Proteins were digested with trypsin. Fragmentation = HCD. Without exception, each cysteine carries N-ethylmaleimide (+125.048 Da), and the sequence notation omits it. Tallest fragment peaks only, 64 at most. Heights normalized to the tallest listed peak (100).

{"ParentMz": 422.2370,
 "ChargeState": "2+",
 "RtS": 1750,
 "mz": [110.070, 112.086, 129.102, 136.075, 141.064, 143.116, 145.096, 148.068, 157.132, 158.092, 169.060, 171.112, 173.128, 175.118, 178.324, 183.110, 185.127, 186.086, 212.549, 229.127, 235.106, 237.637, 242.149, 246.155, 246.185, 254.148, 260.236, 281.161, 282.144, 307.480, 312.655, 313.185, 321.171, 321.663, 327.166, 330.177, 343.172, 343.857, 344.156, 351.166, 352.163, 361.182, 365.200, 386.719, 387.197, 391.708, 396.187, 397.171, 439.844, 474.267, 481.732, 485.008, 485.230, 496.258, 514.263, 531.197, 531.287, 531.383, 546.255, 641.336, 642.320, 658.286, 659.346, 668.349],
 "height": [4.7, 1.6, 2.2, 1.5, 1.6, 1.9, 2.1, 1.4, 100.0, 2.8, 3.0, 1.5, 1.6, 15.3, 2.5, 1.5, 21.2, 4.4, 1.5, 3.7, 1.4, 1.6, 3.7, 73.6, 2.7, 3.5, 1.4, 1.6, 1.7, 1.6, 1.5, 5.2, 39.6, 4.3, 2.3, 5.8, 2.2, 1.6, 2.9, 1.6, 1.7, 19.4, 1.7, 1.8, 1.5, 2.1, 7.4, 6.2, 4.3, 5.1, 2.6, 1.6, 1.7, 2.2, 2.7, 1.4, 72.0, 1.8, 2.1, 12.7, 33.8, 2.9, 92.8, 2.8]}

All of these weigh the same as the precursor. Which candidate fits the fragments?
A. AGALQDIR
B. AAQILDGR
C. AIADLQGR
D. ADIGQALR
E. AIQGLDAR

Option E. Matched b and y ions per candidate: 4 for A, 2 for B, 5 for C, 3 for D and 11 for E.

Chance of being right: 99%
Annotated peaks:
m/z 157.132: a2
m/z 659.346: y6
m/z 246.155: y2
m/z 531.287: y5
m/z 321.171: y6-H2O^2
m/z 642.320: y6-NH3
m/z 185.127: b2
m/z 361.182: y3
m/z 175.118: y1
m/z 641.336: y6-H2O
m/z 330.177: y6^2
m/z 313.185: b3
m/z 474.267: y4
m/z 186.086: internal-QG
m/z 321.663: y6-NH3^2
m/z 242.149: internal-IQ
m/z 229.127: y2-NH3
m/z 344.156: y3-NH3
m/z 158.092: y1-NH3
m/z 514.263: y5-NH3
m/z 343.172: y3-H2O
m/z 143.116: internal-GL-CO
m/z 386.719: y7^2
m/z 112.086: immonium R-NH3
m/z 237.637: y4^2
m/z 171.112: internal-GL